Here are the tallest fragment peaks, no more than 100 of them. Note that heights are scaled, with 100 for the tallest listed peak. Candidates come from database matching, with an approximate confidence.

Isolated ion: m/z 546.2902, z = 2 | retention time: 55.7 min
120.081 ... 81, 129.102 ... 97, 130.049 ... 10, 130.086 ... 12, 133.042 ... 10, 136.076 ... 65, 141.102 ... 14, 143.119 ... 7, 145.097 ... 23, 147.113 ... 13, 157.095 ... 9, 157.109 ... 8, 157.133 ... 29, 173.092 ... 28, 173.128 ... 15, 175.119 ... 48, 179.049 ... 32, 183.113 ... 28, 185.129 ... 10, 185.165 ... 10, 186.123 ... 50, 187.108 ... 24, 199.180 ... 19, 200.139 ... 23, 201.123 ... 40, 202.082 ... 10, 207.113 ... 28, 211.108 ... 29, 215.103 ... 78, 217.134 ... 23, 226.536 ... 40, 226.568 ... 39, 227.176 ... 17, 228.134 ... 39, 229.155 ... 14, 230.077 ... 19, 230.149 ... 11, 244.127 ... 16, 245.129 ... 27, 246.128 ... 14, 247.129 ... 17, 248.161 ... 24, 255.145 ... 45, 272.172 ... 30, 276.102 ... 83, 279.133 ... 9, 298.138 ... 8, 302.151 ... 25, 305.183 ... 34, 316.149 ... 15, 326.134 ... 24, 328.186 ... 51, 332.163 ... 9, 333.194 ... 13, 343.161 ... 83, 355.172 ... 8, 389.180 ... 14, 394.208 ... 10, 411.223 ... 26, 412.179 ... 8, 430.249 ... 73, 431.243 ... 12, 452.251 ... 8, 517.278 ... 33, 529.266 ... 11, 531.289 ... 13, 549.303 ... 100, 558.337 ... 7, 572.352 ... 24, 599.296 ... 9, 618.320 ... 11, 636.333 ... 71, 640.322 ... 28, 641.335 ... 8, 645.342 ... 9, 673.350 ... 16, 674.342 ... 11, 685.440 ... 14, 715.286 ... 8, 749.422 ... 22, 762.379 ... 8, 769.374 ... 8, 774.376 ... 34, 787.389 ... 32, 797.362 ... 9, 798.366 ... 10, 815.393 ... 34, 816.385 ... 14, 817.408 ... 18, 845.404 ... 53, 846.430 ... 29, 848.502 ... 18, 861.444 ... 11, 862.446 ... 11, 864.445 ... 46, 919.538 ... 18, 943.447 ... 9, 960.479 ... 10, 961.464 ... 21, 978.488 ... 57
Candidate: INDLSPFGKT
Posterior probability: 99%
Formula: C49H78N12O16; Intensity explained: 34%; Bond coverage: 8 of 9; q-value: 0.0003; Species: Fervidobacterium changbaicum; Precursor neutral mass: 1090.566 Da; Termini: one end was not made by the enzyme; Residues whose order the peaks leave open: K9-T10
Ions assigned:
* 120.081 = F immonium
* 200.139 = a_2
* 211.108 = b_2-NH3
* 228.134 = b_2
* 230.149 = y_2-H2O
* 248.161 = y_2
* 298.138 = DLS-H2O internal
* 302.151 = PFG internal
* 305.183 = y_3
* 316.149 = DLS internal
* 326.134 = b_3-NH3
* 332.163 = SPF internal
* 333.194 = FGK internal
* 343.161 = b_3
* 389.180 = SPFG internal
* 452.251 = y_4
* 531.289 = y_5-H2O
* 549.303 = y_5
* 618.320 = y_6-H2O
* 636.333 = y_6
* 640.322 = b_6
* 749.422 = y_7
* 787.389 = b_7
* 846.430 = y_8-H2O
* 864.445 = y_8
* 960.479 = y_9-H2O
* 961.464 = y_9-NH3
* 978.488 = y_9

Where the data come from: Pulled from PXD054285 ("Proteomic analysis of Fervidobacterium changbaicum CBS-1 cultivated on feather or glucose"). The sample analysed here came from Fervidobacterium changbaicum. Bead-beating protein extraction, short SDS-PAGE migration, single band excision, cysteine alkylation, trypsin digestion; Exploris 480 data-dependent acquisition, label-free spectral counting. Recorded for this sample: strain: CBS-1; genome: CP026721. Proteins were cut into peptides with trypsin. Acquisition was done on Orbitrap Exploris 480.